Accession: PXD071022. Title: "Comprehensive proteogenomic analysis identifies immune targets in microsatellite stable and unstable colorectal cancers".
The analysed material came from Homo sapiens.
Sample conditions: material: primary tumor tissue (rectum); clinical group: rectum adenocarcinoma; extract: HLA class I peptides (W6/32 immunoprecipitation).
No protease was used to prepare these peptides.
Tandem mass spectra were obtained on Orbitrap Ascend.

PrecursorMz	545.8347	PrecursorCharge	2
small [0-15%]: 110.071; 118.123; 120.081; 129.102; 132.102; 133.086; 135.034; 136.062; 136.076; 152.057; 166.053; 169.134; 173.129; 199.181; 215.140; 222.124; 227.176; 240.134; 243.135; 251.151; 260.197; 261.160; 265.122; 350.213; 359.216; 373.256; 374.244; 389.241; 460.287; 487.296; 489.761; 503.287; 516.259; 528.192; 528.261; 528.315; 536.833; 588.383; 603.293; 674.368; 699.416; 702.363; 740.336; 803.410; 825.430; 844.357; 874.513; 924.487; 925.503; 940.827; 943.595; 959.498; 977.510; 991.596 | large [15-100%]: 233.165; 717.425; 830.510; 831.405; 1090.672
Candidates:
1) FLLEKSRVV: 99%
Bond coverage: 8 of 8
Stretches of unproven order: none
Peak annotations: 120.081 [imm(F)], 199.181 [internal LL-CO], 215.140 [internal LE-CO], 227.176 [internal LL], 233.165 [a2], 243.135 [internal LE], 261.160 [b2], 350.213 [y6-H2O²⁺], 359.216 [y6²⁺], 373.256 [y3], 374.244 [b3], 460.287 [y4], 487.296 [b8²⁺], 503.287 [b4], 536.833 [precursor-H2O²⁺], 588.383 [y5], 699.416 [y6-H2O], 717.425 [y6], 830.510 [y7], 874.513 [b7], 943.595 [y8]